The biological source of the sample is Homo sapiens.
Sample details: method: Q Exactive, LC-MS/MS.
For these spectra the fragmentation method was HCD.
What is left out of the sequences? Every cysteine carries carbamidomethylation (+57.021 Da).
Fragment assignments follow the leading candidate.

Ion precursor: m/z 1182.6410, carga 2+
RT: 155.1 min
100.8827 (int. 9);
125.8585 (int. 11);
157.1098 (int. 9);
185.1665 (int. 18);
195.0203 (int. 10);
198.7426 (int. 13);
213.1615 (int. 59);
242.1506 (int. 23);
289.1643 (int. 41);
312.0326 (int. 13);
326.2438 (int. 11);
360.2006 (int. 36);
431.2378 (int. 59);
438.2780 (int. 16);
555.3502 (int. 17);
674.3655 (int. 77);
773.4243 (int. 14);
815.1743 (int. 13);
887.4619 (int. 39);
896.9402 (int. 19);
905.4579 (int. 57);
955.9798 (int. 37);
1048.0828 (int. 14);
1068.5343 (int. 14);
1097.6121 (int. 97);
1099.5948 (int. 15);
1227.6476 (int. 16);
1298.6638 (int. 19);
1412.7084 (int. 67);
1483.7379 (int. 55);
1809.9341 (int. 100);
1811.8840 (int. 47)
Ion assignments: 1809.9341 is y19, 1097.6121 is y12, 674.3655 is y8, 1412.7084 is y15, 213.1615 is b2, 431.2378 is y5, 905.4579 is y19++, 1483.7379 is y16, 289.1643 is y3, 887.4619 is y10, 955.9798 is y20++, 360.2006 is y4, 242.1506 is internal-LQ, 896.9402 is y19-NH3++, 185.1665 is a2, 555.3502 is b5, 773.4243 is y9, 326.2438 is b3, 157.1098 is y1-H2O
Likeliest peptide: VLLQTPTQAGEEPLNVGSVAAGGR [near certain]
Elemental formula: C101H170N30O35
Calculated mass: 2363.2445 Da
Observed mass: 2363.267 Da